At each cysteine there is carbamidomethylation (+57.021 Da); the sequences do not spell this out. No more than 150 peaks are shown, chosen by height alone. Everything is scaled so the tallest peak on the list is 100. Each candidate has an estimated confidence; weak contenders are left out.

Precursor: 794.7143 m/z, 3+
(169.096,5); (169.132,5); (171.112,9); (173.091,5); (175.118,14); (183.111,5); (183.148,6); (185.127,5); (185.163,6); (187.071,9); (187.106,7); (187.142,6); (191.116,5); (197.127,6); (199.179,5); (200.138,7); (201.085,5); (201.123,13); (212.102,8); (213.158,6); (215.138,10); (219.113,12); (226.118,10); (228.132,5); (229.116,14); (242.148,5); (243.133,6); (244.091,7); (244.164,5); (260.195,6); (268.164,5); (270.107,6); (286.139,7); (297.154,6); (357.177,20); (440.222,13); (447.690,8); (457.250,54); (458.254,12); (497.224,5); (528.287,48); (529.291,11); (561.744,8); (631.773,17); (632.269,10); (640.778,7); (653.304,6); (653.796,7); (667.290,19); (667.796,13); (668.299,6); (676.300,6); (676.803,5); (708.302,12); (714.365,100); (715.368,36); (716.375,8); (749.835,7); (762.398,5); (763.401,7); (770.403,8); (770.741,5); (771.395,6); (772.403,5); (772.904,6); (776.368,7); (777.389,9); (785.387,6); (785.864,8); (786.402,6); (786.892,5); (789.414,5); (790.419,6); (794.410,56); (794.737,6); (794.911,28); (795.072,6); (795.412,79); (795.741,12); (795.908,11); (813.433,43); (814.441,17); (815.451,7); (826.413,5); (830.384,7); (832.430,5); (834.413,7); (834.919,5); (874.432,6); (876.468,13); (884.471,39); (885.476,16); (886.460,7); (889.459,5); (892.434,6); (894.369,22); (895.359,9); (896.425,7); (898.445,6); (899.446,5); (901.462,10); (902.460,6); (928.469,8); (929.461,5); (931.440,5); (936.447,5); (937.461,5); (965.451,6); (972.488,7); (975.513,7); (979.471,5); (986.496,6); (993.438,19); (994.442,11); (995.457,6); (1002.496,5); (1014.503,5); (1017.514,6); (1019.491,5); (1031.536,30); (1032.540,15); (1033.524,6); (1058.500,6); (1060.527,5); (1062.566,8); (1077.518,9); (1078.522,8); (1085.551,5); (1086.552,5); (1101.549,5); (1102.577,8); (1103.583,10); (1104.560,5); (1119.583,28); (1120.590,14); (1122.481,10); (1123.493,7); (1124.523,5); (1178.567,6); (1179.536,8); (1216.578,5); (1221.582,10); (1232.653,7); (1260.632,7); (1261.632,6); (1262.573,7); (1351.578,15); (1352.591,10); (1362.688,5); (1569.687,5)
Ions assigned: y1 at 175.118; y4 at 457.250; y5 at 528.287; y6 at 714.365; y7 at 813.433; y8 at 884.471; y9 at 1031.536; y10 at 1102.577; y12 at 1260.632; b6 at 708.302; b8 at 894.369; b8^2+ at 447.690; b9 at 993.438; b9^2+ at 497.224; b10 at 1122.481; b10^2+ at 561.744; b12^2+ at 640.778; b13 at 1351.578; b13^2+ at 676.300; b14^2+ at 749.835; b15 at 1569.687; y4-NH3 at 440.222; y9-NH3 at 1014.503; y10-NH3 at 1085.551; b12-H2O^2+ at 631.773; b13-H2O^2+ at 667.290; a9 at 965.451; internal AP at 169.096; internal AV at 171.112; internal TA at 173.091; internal GE at 187.071; internal AF-CO at 191.116; internal EV-CO at 201.123; internal PN at 212.102; internal AF at 219.113; internal EV at 229.116; internal GEV at 286.139; y4 isotope at 458.254; y5 isotope at 529.291; b12-H2O^2+ isotope at 632.269; b13-H2O^2+ isotope at 667.796; b13-H2O^2+ 2nd isotope at 668.299; b13^2+ isotope at 676.803; y6 isotope at 715.368; y6 2nd isotope at 716.375; y7 isotope at 814.441; y7 2nd isotope at 815.451; y8 isotope at 885.476; b9 isotope at 994.442; y9 isotope at 1032.540; y10-NH3 isotope at 1086.552; y10 isotope at 1103.583; b10 isotope at 1123.493; y12 isotope at 1261.632; b13 isotope at 1352.591
Possible peptides:
- RYSGPM[Oxidation]GEVEGTAFAVWAPNAR | 99%
Modifications: oxidation on M6
Matched intensity: 51%
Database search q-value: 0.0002
Measured neutral mass: 2381.121 Da
Residues whose order the peaks leave open: R1-M6, G7-E8, G11-T12, P19-A21

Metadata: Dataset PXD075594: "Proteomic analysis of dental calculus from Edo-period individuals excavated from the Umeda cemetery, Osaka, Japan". Conditions of this sample: organism: Homo sapiens; material: dental calculus (archaeological). The digestion used trypsin. Instrument: Q Exactive Plus (fragmentation by HCD).